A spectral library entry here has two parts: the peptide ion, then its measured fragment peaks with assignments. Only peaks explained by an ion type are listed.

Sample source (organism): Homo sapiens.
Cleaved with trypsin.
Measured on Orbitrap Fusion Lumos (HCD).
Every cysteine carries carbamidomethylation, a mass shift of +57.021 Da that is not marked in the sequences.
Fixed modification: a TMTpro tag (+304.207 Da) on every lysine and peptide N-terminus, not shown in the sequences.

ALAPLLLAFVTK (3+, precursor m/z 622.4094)
[
120.081,9 (immonium F)
157.134,1 (internal LA-CO)
183.149,3 (internal PL-CO)
185.128,2 (internal LA)
191.118,3 (internal AF-CO)
199.180,2 (internal LL-CO)
201.123,2 (internal VT)
211.144,3 (internal PL)
219.112,3 (internal AF)
219.149,6 (internal FV-CO)
227.175,2 (internal LL)
247.144,2 (internal FV)
298.212,2 (internal LLA)
305.214,3 (whole tag)
324.228,6 (internal PLL)
332.196,1 (internal LAF)
348.191,1 (internal FVT)
376.252,4 (b_1)
390.751,1 (y_4-H2O++)
451.320,37 (y_1)
489.336,8 (b_2)
508.345,2 (internal PLLLA)
534.361,6 (y_2-H2O)
552.368,91 (y_2)
560.373,66 (b_3)
651.436,33 (y_3)
742.514,3 (a_5)
770.509,100 (b_5)
780.493,2 (y_4-H2O)
798.504,32 (y_4)
851.533,1 (y_5-H2O)
855.598,3 (a_6)
869.541,13 (y_5)
883.593,63 (b_6)
982.624,3 (y_6)
996.678,8 (b_7)
1067.714,5 (b_8)
]
Confidence: almost certain

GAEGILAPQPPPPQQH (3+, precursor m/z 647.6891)
[
110.071,3 (immonium H)
156.077,7 (y_1)
195.112,3 (internal PP)
198.123,7 (internal PQ-CO)
226.118,42 (internal PQ)
267.109,3 (y_2-NH3)
297.156,5 (internal APQ)
303.654,7 (y_5++)
352.180,12 (y_6++)
400.706,33 (y_7++)
433.273,5 (b_2)
451.230,4 (internal PPQQ)
509.246,9 (y_4)
548.284,4 (internal PPPQQ)
562.316,6 (b_3)
606.299,53 (y_5)
619.338,49 (b_4)
645.335,4 (internal PPPPQQ)
703.352,34 (y_6)
704.426,13 (a_5)
732.422,82 (b_5)
800.405,100 (y_7)
817.512,4 (a_6)
845.506,47 (b_6)
911.436,4 (y_8-NH3)
916.543,44 (b_7)
1025.514,7 (y_9)
]
Confidence: almost certain